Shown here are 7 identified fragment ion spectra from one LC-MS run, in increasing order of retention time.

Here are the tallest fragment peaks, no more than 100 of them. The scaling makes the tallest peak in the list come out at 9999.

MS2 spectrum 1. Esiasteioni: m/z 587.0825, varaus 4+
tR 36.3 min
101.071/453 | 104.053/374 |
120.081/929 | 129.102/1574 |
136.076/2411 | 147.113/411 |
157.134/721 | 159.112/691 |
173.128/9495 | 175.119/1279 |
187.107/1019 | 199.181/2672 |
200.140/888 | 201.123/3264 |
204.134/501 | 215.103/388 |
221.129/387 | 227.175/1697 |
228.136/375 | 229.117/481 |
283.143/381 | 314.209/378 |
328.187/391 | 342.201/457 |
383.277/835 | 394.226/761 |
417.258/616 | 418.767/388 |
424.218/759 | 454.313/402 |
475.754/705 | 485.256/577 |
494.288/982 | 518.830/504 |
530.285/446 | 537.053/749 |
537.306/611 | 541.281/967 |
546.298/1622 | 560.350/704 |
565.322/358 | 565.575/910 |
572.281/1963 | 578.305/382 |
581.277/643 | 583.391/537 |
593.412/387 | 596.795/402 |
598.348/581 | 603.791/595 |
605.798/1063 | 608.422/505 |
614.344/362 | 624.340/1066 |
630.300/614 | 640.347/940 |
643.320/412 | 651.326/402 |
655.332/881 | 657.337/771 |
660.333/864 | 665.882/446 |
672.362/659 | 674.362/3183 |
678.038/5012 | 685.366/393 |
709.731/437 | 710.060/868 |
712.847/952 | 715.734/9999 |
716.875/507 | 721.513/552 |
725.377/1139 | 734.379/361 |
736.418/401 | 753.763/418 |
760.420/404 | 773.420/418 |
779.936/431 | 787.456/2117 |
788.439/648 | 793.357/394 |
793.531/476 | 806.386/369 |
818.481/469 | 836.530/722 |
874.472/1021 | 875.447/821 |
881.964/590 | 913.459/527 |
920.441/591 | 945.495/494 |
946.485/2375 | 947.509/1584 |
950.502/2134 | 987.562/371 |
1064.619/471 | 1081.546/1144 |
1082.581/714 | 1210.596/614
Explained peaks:
y(1) +R	175.119
y(3) +NK	417.258
y(4) +E	546.298
y(5) +Q	674.362
y(6)(2+) +L	394.226
y(7) +Y	950.502
y(7)(2+)	475.754
y(8) +M	1081.546
y(8)(2+)	541.281
y(9) +E	1210.596
y(9)(2+)	605.798
y(10)(2+) +V	655.332
y(11)(2+) +D	712.847
y(14)(2+) +PLK	881.964
y(15)(3+) +R	640.347
y(16)(3+) +L	678.038
y(17)(3+) +I	715.734
y(17)(4+)	537.053
y(18)(4+) +L	565.322
b(2) +SL	201.123
b(3) +I	314.209
b(5) +LR	583.391
b(7) +PL	793.531
b(9)(2+) +KD	518.830
b(13)(2+)	779.936
y(5)-NH3	657.337
y(9)-H2O(2+)	596.795
a(2)	173.128
internal DV-CO	187.107
internal LI-CO	199.181
internal DV	215.103
internal LI	227.175
internal VE	229.117
internal ILR	383.277
imm. Q	101.071
imm. M	104.053
imm. Y	136.076
y(17)(4+) M+1	537.306
y(18)(4+) M+1	565.575
Candidate: SLILRPLKDVEMYLQENKR
Est. probability: 0.99
Chemical formula: C104H177N29O30S
Monoisotopic mass: 2344.2937 Da
Matched intensity: 60%
Bond coverage: 16 of 18

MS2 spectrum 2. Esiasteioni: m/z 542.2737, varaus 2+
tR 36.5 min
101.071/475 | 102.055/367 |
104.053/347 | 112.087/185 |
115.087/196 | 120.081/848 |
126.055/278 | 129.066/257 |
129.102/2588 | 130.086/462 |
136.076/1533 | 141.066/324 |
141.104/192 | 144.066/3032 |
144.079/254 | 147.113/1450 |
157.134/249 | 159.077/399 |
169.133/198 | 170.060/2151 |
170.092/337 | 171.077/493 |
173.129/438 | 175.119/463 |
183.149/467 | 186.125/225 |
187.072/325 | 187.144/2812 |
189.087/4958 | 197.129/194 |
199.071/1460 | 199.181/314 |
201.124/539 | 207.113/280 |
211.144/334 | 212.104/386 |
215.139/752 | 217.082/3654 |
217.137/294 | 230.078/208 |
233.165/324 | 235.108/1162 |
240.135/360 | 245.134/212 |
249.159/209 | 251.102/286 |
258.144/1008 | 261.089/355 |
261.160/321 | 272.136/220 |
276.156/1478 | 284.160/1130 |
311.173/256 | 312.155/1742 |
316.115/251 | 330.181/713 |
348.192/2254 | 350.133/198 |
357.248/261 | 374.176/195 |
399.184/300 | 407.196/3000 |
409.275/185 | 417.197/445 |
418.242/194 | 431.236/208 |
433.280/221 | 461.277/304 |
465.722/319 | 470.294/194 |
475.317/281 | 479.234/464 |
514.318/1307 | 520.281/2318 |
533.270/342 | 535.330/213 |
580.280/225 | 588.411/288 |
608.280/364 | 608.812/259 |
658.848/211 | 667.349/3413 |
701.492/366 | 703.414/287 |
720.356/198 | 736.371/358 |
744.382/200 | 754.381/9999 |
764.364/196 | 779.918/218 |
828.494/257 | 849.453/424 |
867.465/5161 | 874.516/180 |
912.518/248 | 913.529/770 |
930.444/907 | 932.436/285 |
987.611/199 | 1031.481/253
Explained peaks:
y(1) +K	147.113
y(2) +E	276.156
y(3) +M	407.196
y(4) +L	520.281
y(5) +F	667.349
y(6) +S	754.381
y(7) +L	867.465
b(2) +DT	217.082
b(4) +LS	417.197
y(1)-H2O	129.102
y(1)-NH3	130.086
y(2)-H2O	258.144
y(6)-H2O	736.371
y(7)-H2O	849.453
b(2)-H2O	199.071
b(3)-H2O	312.155
b(4)-H2O	399.184
a(2)	189.087
precursor-H2O(2+)	533.270
internal LS-CO	173.129
internal TL-CO	187.144
internal TL-H2O	197.129
internal LS	201.124
internal SF-CO	207.113
internal TL	215.139
internal LM-CO	217.137
internal FL-CO	233.165
internal SF	235.108
internal LM	245.134
internal ME	261.089
internal FL	261.160
internal LSF-H2O	330.181
internal LSF	348.192
internal LME	374.176
internal LSFL	461.277
internal SFLM	479.234
imm. E	102.055
imm. M	104.053
imm. F	120.081
Candidate: DTLSFLMEK
Est. probability: 0.99
Chemical formula: C48H78N10O16S
Monoisotopic mass: 1082.5318 Da
Matched intensity: 69%
Bond coverage: 7 of 8

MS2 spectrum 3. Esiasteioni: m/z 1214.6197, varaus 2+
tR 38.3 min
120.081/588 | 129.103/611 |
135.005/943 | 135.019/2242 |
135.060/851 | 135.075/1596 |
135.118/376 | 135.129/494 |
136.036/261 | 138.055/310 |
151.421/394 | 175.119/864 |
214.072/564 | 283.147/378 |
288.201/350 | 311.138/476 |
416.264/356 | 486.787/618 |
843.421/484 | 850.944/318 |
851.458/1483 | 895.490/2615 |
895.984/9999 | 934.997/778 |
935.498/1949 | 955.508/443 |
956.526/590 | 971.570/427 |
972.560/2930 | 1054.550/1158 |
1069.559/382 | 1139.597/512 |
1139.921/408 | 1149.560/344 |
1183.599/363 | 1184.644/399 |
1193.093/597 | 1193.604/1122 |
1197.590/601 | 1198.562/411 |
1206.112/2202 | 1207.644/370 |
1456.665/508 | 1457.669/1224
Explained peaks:
y(1) +R	175.119
y(2) +L	288.201
y(3) +Q	416.264
y(8)	972.560
y(16)(2+)	895.490
b(2) +YF	311.138
b(14)	1456.665
y(9)-H2O	1069.559
a(2)	283.147
precursor-NH3(2+)	1206.112
imm. F	120.081
Candidate: YFVGGDGLGNFTLDGRETIQLR
Est. probability: 0.90
Chemical formula: C108H166N30O34
Monoisotopic mass: 2427.2183 Da
Matched intensity: 26%
Bond coverage: 6 of 21

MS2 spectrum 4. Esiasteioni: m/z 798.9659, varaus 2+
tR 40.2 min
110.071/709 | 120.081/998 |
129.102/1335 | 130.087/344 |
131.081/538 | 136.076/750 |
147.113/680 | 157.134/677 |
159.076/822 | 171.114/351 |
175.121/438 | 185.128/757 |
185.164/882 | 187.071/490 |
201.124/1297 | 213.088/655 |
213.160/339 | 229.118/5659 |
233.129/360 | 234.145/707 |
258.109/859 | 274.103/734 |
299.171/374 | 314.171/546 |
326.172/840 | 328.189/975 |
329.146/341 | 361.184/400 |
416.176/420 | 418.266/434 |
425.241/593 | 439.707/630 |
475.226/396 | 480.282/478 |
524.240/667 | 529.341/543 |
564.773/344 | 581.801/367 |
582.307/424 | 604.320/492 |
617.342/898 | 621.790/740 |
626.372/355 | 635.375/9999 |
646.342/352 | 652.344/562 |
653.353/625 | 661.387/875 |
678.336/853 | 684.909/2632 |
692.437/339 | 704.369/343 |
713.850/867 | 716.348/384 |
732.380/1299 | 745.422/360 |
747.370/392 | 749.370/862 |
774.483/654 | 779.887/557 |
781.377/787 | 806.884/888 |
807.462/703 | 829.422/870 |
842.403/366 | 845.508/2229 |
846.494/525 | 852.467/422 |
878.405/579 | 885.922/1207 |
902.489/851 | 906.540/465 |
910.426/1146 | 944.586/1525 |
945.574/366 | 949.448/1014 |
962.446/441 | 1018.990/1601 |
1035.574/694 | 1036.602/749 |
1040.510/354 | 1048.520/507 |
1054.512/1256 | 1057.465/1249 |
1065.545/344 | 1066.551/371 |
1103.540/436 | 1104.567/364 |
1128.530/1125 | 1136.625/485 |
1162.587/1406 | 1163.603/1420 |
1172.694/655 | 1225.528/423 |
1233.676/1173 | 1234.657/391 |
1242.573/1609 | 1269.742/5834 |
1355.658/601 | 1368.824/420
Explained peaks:
y(1) +K	147.113
y(2) +S	234.145
y(4) +AL	418.266
y(6) +KD	661.387
y(7) +L	774.483
y(8) +A	845.508
y(9) +V	944.586
y(10)(2+) +L	529.341
y(11) +D	1172.694
y(12) +P	1269.742
y(12)(2+)	635.375
y(13) +V	1368.824
y(13)(2+)	684.909
b(2) +VE	229.118
b(3) +V	328.189
b(4) +P	425.241
b(6) +DL	653.353
y(1)-H2O	129.102
y(1)-NH3	130.087
y(12)-H2O(2+)	626.372
b(12)-NH3	1233.676
b(12)-NH3(2+)	617.342
a(2)	201.124
internal AL-CO	157.134
internal DA-CO	159.076
internal VA	171.114
internal AL	185.128
internal LV-CO	185.164
internal DA	187.071
internal PD	213.088
internal LV	213.160
internal EVP	326.172
Candidate: VEVPDLVALKDALSK
Est. probability: 0.99
Chemical formula: C72H125N17O23
Monoisotopic mass: 1595.9134 Da
Matched intensity: 51%
Bond coverage: 11 of 14

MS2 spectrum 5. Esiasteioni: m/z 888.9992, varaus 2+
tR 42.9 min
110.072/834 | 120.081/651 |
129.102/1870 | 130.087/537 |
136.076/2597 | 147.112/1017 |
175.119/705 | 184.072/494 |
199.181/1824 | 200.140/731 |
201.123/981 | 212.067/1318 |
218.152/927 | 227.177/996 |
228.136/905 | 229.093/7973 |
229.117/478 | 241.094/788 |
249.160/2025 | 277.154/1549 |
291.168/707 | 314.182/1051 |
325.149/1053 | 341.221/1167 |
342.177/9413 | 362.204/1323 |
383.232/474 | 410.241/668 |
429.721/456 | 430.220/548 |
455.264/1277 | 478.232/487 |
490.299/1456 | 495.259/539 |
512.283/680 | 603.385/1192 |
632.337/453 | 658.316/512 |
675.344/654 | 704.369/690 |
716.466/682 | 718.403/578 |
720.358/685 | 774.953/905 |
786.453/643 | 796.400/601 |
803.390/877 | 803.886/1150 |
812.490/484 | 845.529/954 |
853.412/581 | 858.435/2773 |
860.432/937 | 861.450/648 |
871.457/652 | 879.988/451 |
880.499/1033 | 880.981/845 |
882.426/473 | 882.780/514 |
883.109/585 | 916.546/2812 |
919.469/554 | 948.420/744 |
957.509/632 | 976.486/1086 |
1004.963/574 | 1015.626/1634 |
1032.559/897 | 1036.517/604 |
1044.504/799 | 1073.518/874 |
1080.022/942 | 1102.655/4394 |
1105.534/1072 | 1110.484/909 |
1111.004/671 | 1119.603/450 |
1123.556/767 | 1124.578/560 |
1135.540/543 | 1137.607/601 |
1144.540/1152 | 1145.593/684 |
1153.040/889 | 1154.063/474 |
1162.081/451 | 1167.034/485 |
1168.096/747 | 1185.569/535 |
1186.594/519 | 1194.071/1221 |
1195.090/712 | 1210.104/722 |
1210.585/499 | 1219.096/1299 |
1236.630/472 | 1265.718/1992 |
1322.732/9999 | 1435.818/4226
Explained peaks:
y(1) +K	147.112
y(3) +SG	291.168
y(4) +A	362.204
y(5) +K	490.299
y(6) +L	603.385
y(7) +I	716.466
y(9) +AE	916.546
y(10) +V	1015.626
y(11) +S	1102.655
y(12) +Y	1265.718
y(13) +G	1322.732
y(14) +L	1435.818
y(14)(2+)	718.403
y(15)(2+) +L	774.953
b(2) +NN	229.093
b(3) +L	342.177
b(4) +L	455.264
b(5) +G	512.283
b(6) +Y	675.344
b(8) +SV	861.450
y(1)-H2O	129.102
y(1)-NH3	130.087
b(2)-NH3	212.067
b(3)-NH3	325.149
b(5)-NH3	495.259
b(6)-NH3	658.316
b(10)-NH3	1044.504
a(3)	314.182
precursor-H2O(2+)	879.988
internal LL-CO	199.181
internal KA	200.140
internal LL	227.177
internal NL	228.136
internal NLL	341.221
imm. Y	136.076
Candidate: NNLLGYSVAEILKASGK
Est. probability: 0.99
Chemical formula: C79H133N21O25
Monoisotopic mass: 1775.9781 Da
Matched intensity: 58%
Bond coverage: 13 of 16

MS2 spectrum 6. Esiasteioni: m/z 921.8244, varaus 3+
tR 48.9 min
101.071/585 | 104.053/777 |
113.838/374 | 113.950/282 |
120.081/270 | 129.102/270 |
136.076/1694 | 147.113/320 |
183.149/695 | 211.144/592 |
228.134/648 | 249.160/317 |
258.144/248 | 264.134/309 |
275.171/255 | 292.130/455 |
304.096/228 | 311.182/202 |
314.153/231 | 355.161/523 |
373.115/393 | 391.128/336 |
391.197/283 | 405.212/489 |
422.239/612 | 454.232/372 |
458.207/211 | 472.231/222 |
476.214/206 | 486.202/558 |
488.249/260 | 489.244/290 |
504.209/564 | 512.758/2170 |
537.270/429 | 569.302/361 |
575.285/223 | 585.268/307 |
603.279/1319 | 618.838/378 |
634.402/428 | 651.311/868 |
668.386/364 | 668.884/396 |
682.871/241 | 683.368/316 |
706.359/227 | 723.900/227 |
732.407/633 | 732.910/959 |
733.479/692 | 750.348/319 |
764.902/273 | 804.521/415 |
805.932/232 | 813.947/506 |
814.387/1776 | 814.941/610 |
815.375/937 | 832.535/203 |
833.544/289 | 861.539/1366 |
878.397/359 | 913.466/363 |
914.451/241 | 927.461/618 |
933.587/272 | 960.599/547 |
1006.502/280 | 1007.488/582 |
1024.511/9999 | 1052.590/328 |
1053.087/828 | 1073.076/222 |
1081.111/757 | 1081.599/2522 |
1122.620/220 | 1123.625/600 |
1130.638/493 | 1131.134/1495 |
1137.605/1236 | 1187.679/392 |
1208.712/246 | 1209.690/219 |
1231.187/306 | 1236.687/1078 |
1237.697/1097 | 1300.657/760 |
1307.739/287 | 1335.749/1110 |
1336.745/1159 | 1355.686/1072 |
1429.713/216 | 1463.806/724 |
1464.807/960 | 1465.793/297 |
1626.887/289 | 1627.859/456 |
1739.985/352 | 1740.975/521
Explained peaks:
y(1) +K	147.113
y(2) +Q	275.171
y(3) +F	422.239
y(4) +D	537.270
y(5) +N	651.311
y(6) +Y	814.387
y(7) +L	927.461
y(8) +P	1024.511
y(8)(2+)	512.758
y(9) +L	1137.605
y(9)(2+)	569.302
y(10) +Y	1300.657
y(17)(2+)	1052.590
y(18)(2+) +G	1081.111
y(19)(2+) +V	1130.638
b(3) +GDM	304.096
b(4) +S	391.128
b(5) +L	504.209
b(6) +V	603.279
b(9) +GPR	913.466
b(12) +PLL	1236.687
b(12)(2+)	618.838
b(13) +V	1335.749
b(13)(2+)	668.386
b(14) +Q	1463.806
b(14)(2+)	732.407
b(15) +Y	1626.887
b(15)(2+)	813.947
b(16) +L	1739.985
y(1)-H2O	129.102
y(2)-NH3	258.144
y(3)-NH3	405.212
y(8)-H2O	1006.502
y(8)-NH3	1007.488
y(11)-NH3(2+)	706.359
b(4)-H2O	373.115
b(5)-H2O	486.202
b(6)-H2O	585.268
b(14)-NH3(2+)	723.900
a(6)	575.285
internal PL-CO	183.149
internal PL	211.144
internal VQ	228.134
internal QY-CO	264.134
internal QY	292.130
internal GPR	311.182
internal VQY	391.197
internal PLYN	488.249
internal PLYNDF	750.348
imm. Q	101.071
imm. M	104.053
imm. F	120.081
imm. Y	136.076
b(13)(2+) M+1	668.884
b(14)(2+) M+1	732.910
b(12) M+1	1237.697
b(13) M+1	1336.745
b(14) M+1	1464.807
b(16) M+1	1740.975
Candidate: GDMSLVGPRPLLVQYLPLYNDFQK
Est. probability: 0.99
Chemical formula: C128H199N31O35S
Monoisotopic mass: 2762.4466 Da
Matched intensity: 70%
Bond coverage: 18 of 23

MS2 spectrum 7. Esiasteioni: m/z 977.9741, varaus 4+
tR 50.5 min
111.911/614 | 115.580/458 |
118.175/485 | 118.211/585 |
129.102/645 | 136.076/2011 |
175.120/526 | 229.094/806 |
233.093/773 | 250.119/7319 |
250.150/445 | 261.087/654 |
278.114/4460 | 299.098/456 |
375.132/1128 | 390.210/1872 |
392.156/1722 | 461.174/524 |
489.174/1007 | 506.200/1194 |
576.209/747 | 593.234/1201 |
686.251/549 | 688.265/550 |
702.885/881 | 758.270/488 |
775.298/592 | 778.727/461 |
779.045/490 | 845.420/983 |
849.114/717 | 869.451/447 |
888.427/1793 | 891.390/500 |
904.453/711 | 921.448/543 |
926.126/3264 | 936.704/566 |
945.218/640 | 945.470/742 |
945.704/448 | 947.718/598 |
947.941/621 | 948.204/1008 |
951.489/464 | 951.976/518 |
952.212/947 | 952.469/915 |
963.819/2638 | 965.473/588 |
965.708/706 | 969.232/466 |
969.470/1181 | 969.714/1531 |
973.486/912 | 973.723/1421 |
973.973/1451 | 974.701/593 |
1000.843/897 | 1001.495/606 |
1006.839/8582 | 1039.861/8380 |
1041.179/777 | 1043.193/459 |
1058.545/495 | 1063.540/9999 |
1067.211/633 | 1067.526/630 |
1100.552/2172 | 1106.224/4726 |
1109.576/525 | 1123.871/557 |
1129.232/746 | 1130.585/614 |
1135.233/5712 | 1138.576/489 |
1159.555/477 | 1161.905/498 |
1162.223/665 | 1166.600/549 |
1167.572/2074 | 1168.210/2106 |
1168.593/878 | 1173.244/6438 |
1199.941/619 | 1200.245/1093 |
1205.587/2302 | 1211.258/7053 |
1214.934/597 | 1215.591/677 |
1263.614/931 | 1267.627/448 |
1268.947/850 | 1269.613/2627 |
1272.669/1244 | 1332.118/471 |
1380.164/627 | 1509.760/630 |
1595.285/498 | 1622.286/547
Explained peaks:
y(1) +R	175.120
y(3) +SQ	390.210
y(11)(2+)	702.885
y(15)(2+)	951.489
y(19)(2+)	1167.572
y(19)(3+)	778.727
y(21)(2+) +AE	1267.627
y(21)(3+)	845.420
y(22)(2+) +E	1332.118
y(22)(3+)	888.427
y(23)(3+) +I	926.126
y(24)(3+) +I	963.819
y(25)(2+) +E	1509.760
y(25)(3+)	1006.839
y(26)(3+) +V	1039.861
y(27)(3+) +A	1063.540
y(28)(3+) +Q	1106.224
y(29)(3+) +S	1135.233
y(30)(3+) +N	1173.244
y(31)(3+) +N	1211.258
b(2) +NY	278.114
b(3) +N	392.156
b(4) +N	506.200
b(5) +S	593.234
b(8) +QAV	891.390
y(7)-NH3	904.453
y(23)-NH3(2+)	1380.164
b(2)-NH3	261.087
b(3)-NH3	375.132
b(4)-NH3	489.174
b(5)-NH3	576.209
b(7)-NH3	775.298
a(2)	250.119
precursor-H2O(4+)	973.486
precursor-NH3(4+)	973.723
internal NN	229.094
internal EAEM	461.174
imm. Y	136.076
precursor-NH3(4+) M+1	973.973
Candidate: NYNNSQAVEIIEAEMEATPERDEILQFIRDSQR
Est. probability: 0.99
Chemical formula: C165H262N48O60S
Monoisotopic mass: 3907.8647 Da
Matched intensity: 67%
Bond coverage: 16 of 32

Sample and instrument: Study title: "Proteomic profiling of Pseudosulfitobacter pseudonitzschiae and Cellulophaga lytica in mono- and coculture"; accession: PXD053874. Species in the dataset: Cellulophaga lytica and Pseudosulfitobacter pseudonitzschiae. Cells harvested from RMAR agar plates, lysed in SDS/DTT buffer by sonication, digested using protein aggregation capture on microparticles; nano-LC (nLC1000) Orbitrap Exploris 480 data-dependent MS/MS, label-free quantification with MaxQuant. Conditions of this sample: material: cells from agar colonies; medium: RMAR agar (1.2% agar). Digestion was done with trypsin. Measured on Orbitrap Exploris 480 (HCD).